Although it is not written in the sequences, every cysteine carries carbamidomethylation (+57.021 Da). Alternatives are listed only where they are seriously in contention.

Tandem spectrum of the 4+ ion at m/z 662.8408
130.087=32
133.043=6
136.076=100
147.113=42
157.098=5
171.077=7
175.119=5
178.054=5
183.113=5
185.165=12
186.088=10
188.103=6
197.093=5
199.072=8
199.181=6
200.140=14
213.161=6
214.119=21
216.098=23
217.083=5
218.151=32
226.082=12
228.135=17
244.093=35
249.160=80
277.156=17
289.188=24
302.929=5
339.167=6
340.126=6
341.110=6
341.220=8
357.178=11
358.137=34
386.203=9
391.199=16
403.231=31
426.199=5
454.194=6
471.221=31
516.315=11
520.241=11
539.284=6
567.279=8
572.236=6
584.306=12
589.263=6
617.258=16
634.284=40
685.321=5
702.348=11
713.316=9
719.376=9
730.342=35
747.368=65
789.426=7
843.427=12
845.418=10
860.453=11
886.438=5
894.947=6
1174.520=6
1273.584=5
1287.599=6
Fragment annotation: 130.087 (y1-NH3), 133.043 (imm C(cam)), 136.076 (imm Y), 147.113 (y1), 185.165 (IV-CO internal), 186.088 (NA internal), 188.103 (NT-CO internal), 199.072 (TD-H2O internal), 200.140 (y2-H2O), 213.161 (IV internal), 214.119 (VN internal), 216.098 (NT internal), 217.083 (TD internal), 218.151 (y2), 226.082 (NE-H2O internal), 228.135 (IN internal), 244.093 (NE internal), 249.160 (a2), 277.156 (b2), 289.188 (y3), 339.167 (INE-H2O internal), 340.126 (NEN-H2O internal), 341.220 (NLI internal), 357.178 (INE internal), 358.137 (NEN internal), 386.203 (y4-NH3), 391.199 (b3), 403.231 (y4), 471.221 (INEN internal), 516.315 (y5), 520.241 (b4), 617.258 (b5-NH3), 634.284 (b5), 719.376 (a6), 730.342 (b6-NH3), 747.368 (b6), 789.426 (y7), 843.427 (b7-NH3), 845.418 (y15^2), 860.453 (b7), 894.947 (y16^2)
Top candidate: YINENLIVNTDELGRDCLINAAK
Estimated confidence: secure
Mods: only the fixed ones | Elemental formula: C113H186N32O39S | Intensity explained: 86% | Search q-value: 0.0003 | Source protein: T-complex protein 1 subunit alpha (TCP1, P17987) | Residues: 131-153 | Taxon: Homo sapiens | Measured neutral mass: 2647.334 Da | Stretches of unproven order: Y1-I2, N9-D16, C17-L18

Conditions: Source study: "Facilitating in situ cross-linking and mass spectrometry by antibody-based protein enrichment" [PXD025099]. The sample comes from Homo sapiens. Experimental condition: material: cells; treatment: in situ cross-linking with DSS; extract: anti-CCT antibody immunoprecipitation. Cleavage enzyme: trypsin. Tandem mass spectra were obtained on Q Exactive HF by means of HCD fragmentation.